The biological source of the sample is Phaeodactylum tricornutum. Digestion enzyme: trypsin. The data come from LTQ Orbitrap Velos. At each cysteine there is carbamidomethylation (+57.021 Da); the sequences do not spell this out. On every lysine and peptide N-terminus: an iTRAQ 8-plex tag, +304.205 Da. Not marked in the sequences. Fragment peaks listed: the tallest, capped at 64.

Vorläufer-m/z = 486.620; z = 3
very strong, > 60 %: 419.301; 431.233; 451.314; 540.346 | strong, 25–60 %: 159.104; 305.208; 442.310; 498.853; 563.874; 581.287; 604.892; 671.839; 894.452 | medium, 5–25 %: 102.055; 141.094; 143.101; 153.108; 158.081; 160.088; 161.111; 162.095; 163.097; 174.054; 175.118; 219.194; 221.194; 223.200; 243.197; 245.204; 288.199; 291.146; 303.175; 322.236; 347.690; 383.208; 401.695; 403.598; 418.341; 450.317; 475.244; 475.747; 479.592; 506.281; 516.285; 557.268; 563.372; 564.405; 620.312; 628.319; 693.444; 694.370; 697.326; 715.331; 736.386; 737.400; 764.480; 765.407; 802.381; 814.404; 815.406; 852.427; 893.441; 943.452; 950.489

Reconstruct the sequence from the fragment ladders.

The precursor at m/z 486.620 with charge 3+ has a neutral mass of 1456.838 Da.

The y-ion series, read from the C-terminus, with a start of 19.018 (water plus a proton):
y1 451.314: +432.296 = K(+304.21)
y2 564.405: +113.091 = L/I
y3 693.444: +129.039 = E
y4 764.480: +71.036 = A
Gap from the last y ion to MH+: 693.37 = a gap of unknown composition

b series, N-terminal end first, starting from the mass of a proton (1.007):
b2 581.287: +580.280 = a gap that may be E + M(+15.99), after taking off the terminal +304.21 (this step gives no order)
b3 694.370: +113.083 = L/I
b4 765.407: +71.037 = A
b5 894.452: +129.045 = E
From the final b ion to the full peptide (MH+, water subtracted): 545.38 = a gap that may be K(+304.21) + L/I (this step gives no order)

From these steps alone: <gap 580.280>LAELK. I and L are not distinguished.

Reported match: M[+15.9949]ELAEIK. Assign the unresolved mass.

The gap of 580.280 is [+304.2054]-M[+15.9949]E, calculated 580.283.
Whole peptide: calculated 1456.842 Da, measured 1456.838.

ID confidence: 99%
Ions assigned:
451.314 → y1
894.452 → b5
581.287 → b2
564.405 → y2
765.407 → b4
693.444 → y3
102.055 → imm E
694.370 → b3
764.480 → y4